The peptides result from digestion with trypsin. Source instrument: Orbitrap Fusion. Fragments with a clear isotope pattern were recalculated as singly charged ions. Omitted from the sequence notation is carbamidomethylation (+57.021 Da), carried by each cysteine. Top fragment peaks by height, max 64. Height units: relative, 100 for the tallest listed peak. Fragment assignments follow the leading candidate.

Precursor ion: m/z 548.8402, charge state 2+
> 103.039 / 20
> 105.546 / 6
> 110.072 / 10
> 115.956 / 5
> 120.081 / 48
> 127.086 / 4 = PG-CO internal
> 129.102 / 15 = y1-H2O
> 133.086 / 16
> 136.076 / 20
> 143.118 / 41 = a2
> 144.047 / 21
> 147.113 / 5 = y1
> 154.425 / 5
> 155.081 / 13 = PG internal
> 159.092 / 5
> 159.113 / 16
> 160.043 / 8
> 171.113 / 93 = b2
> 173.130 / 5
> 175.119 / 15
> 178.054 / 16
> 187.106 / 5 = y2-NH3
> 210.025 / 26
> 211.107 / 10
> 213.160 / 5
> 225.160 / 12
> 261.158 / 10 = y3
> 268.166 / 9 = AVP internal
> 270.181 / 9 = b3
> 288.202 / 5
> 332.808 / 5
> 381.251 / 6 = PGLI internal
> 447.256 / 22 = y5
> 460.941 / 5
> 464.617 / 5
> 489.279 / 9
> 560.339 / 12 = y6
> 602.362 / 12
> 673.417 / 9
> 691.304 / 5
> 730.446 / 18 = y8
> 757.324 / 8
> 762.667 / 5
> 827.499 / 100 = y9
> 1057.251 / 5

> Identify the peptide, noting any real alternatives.
VAVPGLISVGGK - 99%

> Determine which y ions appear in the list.
y1, y3, y5, y6, y8 and y9.